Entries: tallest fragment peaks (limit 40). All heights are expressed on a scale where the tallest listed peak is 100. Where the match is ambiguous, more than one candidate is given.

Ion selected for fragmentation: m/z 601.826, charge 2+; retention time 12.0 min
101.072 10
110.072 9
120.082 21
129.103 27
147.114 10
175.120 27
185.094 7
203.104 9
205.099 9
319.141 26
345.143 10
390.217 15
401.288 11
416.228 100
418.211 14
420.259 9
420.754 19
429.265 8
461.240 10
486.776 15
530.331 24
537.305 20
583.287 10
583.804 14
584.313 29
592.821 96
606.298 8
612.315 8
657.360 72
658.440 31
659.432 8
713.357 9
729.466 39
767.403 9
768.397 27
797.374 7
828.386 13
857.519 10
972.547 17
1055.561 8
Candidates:
  ETDQAKELLR (confidence 99%)
Modifications: none
Formula: C50H87N15O19
Monoisotopic mass: 1201.6303 Da
Bonds covered: 7 of 9
Protein match: Endonuclease MutS2 (mutS2, A0A8S0XAJ9)
Taxon: Acididesulfobacillus acetoxydans
Stretches of unproven order: A5-K6
Annotation:
precursor-H2O++ 592.82
y(6)+ 729.47
y(1)+ 175.12
y(4)+ 530.33
y(9)++ 537.31
y(7)-NH3++ 420.75
y(8)+ 972.55
y(8)++ 486.78
y(3)+ 401.29
y(7)+ 857.52
Imm-Q 101.07
int(TDQ) 345.14
a(2)+ 203.10
y(7)-H2O++ 420.26
y(7)++ 429.27

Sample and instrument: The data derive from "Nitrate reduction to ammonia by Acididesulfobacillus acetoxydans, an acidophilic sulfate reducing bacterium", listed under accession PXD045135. The sample derives from Acididesulfobacillus acetoxydans. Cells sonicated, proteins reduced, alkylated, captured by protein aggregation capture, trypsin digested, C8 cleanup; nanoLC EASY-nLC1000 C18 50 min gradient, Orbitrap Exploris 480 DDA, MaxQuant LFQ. Sample details: strain: DSM 29876; material: cells; medium: anoxic basal medium with glycerol and yeast extract; time: mid-exponential phase; treatment: sulfate as electron acceptor (20 mM sulfate). Protein digestion was performed with trypsin. Fragmentation was carried out by HCD, with Orbitrap Exploris 480 as the instrument.